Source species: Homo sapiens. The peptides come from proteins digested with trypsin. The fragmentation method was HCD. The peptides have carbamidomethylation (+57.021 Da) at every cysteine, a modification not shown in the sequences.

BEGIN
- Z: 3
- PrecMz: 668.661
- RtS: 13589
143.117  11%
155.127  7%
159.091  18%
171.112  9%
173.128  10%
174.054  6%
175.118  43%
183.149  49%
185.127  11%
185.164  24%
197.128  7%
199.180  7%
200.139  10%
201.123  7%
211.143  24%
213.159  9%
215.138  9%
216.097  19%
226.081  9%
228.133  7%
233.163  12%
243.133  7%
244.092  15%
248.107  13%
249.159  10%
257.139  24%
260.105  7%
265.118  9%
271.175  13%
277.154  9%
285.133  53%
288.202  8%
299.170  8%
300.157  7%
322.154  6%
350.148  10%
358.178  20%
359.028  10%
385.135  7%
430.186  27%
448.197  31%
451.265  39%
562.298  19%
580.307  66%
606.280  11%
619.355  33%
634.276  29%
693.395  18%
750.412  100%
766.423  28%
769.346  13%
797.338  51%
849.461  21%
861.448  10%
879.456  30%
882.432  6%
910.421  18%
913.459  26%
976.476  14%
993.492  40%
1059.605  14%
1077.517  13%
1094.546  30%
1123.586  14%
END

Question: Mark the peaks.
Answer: y1+ +R 175.118; y2+ +L 288.202; y3+ +Y 451.265; y4+ +Q(deam) 580.307; y5+ +I 693.395; y6+ +G 750.412; y7+ +E 879.456; y8+ +N 993.492; y9+ +T 1094.546; b2+ +HF 285.133; b3+ +Y 448.197; b4+ +W 634.276; b5+ +Y 797.338; b6+ +L 910.421; y2-NH3+ 271.175; y4-H2O+ 562.298; y7-H2O+ 861.448; y8-NH3+ 976.476; y9-NH3+ 1077.517; b3-H2O+ 430.186; a2+ 257.139; a4+ 606.280; a5+ 769.346; a6+ 882.432; int GI-CO 143.117; int GI 171.112; int LT-H2O 197.128; int LT 215.138; int TN 216.097; int NE-H2O 226.081; int IQ(deam) 243.133; int NE 244.092; int YL-CO 249.159; int YL 277.154; int EGI 300.157; int YW-CO 322.154; int YW 350.148; imm(W) 159.091

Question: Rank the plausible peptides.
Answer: {"HFYWYLTNEGIQ(deam)YLR": "99%"}

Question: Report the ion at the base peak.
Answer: m/z: 750.412 | Ion: y6+ | Description: the last 6 residues (GIQYLR), charge 1+

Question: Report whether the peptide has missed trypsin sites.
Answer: There are none.

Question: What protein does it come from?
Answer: Small ribosomal subunit protein eS10 (RPS10, P46783), residues 66 to 80.

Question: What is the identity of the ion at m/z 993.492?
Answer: For m/z 993.492, the assignment is y8+: the last 8 residues (NEGIQYLR), charge 1+.